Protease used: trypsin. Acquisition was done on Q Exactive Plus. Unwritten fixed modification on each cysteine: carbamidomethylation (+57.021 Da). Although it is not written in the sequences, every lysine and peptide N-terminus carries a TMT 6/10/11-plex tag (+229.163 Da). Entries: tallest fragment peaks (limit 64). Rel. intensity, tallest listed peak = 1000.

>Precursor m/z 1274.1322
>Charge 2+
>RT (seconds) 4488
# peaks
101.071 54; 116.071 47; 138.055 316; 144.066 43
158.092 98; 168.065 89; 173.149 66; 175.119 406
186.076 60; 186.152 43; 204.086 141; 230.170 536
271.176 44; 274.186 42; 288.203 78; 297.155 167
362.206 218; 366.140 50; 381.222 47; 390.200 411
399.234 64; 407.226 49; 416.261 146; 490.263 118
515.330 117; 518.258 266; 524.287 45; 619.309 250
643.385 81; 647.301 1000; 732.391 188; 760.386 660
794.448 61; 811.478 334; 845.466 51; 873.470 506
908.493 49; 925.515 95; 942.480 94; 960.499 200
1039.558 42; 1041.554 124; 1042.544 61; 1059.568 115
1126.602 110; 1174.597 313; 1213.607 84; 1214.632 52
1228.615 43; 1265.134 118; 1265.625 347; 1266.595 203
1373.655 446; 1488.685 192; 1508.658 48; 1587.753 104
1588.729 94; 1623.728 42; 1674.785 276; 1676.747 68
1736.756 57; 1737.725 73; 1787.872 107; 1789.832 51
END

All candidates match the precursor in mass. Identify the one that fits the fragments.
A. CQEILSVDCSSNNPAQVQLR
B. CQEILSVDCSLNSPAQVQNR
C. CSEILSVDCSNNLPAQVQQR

A

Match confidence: 0.99
Matched peaks:
Imm-Q	101.07
y1-NH3	158.09
y1	175.12
intact tag	230.17
y2-NH3	271.18
y2	288.20
internal PAQ	297.16
a1	362.21
b1	390.20
y3-NH3	399.23
y3	416.26
a2	490.26
y4	515.33
b2	518.26
a3	619.31
y5	643.39
b3	647.30
a4	732.39
b4	760.39
y7-NH3	794.45
y7	811.48
b5	873.47
y8-NH3	908.49
y8	925.52
b6	960.50
y9	1039.56
b7-H2O	1041.55
b7-NH3	1042.54
b7	1059.57
y10	1126.60
b8	1174.60
y12	1373.66
y13	1488.69
y14	1587.75
y15	1674.79
y16	1787.87